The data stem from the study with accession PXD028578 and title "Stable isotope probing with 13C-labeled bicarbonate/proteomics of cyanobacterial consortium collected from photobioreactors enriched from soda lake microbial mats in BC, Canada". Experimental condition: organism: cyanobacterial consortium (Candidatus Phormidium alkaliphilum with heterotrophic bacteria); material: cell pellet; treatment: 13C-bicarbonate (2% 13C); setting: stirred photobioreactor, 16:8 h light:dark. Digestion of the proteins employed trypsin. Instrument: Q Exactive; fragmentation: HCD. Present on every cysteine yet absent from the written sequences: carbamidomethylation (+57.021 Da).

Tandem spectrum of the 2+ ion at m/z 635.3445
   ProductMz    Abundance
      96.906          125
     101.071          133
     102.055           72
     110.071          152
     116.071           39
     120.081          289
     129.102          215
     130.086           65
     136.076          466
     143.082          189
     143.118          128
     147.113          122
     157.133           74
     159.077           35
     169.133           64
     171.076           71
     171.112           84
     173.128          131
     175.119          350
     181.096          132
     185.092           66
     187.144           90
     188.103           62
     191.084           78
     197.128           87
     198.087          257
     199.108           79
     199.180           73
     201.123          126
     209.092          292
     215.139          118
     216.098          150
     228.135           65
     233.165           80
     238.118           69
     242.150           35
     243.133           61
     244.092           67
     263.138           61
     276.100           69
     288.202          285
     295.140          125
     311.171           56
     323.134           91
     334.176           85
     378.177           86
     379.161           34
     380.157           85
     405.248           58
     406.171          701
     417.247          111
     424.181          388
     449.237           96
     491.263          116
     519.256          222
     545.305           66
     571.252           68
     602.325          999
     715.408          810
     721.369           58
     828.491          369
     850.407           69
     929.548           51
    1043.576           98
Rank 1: EPGGTLLGQELR (0.99)
Formula: C54H92N16O19
Theoretical neutral mass: 1268.6725 Da
Precursor mass error: +1.6 ppm
Cleavages seen: 9 of 11
Fragment matches:
101.071  imm Q
102.055  a1+
143.118  internal-LG-CO
159.077  internal-GT
171.112  internal-LG
175.119  y1+
187.144  internal-TL-CO
197.128  internal-TL-H2O
198.087  internal-GGT-H2O
199.108  a2+
209.092  b2-H2O+
215.139  internal-TL
216.098  internal-GGT
243.133  internal-EL
288.202  y2+
323.134  b4-H2O+
417.247  y3+
424.181  b5-H2O+
545.305  y4+
602.325  y5+
715.408  y6+
828.491  y7+
929.548  y8+
1043.576  y10+